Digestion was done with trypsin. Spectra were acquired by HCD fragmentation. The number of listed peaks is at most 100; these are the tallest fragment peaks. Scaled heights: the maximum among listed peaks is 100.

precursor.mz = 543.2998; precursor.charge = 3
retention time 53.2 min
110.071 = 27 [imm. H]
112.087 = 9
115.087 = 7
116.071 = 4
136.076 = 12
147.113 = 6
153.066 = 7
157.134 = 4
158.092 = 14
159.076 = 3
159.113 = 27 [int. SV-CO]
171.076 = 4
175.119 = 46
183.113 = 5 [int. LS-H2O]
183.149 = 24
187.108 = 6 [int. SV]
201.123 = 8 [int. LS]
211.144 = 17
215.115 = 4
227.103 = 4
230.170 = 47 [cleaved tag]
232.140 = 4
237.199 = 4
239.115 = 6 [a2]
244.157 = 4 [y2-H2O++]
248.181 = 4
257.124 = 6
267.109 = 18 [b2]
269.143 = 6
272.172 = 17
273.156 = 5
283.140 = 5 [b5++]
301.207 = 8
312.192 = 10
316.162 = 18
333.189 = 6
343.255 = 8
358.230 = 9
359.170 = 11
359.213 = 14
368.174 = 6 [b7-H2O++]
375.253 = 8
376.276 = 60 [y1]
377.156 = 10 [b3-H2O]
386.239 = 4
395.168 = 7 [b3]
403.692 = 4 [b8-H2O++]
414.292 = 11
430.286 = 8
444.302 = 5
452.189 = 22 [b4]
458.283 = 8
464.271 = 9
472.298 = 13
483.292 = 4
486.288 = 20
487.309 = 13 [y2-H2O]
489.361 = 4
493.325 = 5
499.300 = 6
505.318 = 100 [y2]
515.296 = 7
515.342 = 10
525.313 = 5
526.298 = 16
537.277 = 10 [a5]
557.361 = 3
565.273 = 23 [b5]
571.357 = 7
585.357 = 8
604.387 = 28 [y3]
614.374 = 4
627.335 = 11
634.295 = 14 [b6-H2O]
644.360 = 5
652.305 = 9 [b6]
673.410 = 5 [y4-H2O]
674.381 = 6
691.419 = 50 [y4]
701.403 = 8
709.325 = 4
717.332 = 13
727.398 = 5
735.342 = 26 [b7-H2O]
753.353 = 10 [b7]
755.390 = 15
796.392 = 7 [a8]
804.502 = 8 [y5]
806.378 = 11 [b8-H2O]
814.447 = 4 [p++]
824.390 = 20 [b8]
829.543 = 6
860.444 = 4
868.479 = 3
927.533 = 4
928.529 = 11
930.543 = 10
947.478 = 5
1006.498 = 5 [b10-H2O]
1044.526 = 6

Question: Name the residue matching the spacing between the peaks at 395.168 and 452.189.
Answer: Peak-to-peak difference 57.021; matches glycine (G), residue mass 57.021.

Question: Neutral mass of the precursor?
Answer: Neutral mass = 3 × (m/z − 1.00728) = 1626.878 Da.

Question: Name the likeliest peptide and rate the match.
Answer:
1. HEQGLSTALSVEK(+229.16) - 0.99

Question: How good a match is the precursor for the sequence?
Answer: Taking 543.2999 as the calculated m/z, the error equals -0.3 ppm.

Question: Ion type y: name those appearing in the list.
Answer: y1, y2, y3, y4 and y5.

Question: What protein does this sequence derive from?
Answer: Splicing factor 45 (RBM17, Q96I25), residues 257 to 269.